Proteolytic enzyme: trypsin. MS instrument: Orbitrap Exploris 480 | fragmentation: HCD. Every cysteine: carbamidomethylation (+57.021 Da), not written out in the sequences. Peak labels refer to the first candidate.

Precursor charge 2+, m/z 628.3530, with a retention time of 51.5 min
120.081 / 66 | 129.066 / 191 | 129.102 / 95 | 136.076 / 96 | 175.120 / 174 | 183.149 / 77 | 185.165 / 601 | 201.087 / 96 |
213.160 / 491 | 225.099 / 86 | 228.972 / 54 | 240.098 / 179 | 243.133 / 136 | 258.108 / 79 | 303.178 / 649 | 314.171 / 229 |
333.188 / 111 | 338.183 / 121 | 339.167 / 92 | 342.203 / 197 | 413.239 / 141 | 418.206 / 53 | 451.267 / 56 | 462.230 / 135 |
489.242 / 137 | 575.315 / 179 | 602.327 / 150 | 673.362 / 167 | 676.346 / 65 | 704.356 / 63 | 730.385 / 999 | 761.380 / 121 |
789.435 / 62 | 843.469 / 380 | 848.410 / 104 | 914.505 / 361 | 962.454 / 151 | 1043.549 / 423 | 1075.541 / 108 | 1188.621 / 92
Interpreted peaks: y_7 = 730.39 | y_2 = 303.18 | a_2 = 185.17 | b_2 = 213.16 | y_10 = 1043.55 | y_8 = 843.47 | y_9 = 914.51 | internal LEA = 314.17 | b_3 = 342.20 | internal GA = 129.07 | y_1 = 175.12 | y_6 = 673.36 | y_5 = 602.33 | b_4 = 413.24 | y_4 = 489.24 | internal LE = 243.13 | internal EA = 201.09 | y_3 = 418.21
Peptide: VLEALGAIADQR (prob. 0.99)
Modified residues: none
Elemental formula: C54H94N16O18
Calculated mass: 1254.6932 Da
Precursor mass error: -1.4 ppm
Intensity explained: 72%
Measured neutral mass: 1254.691 Da
Order not fixed by the main ion series: V1-L2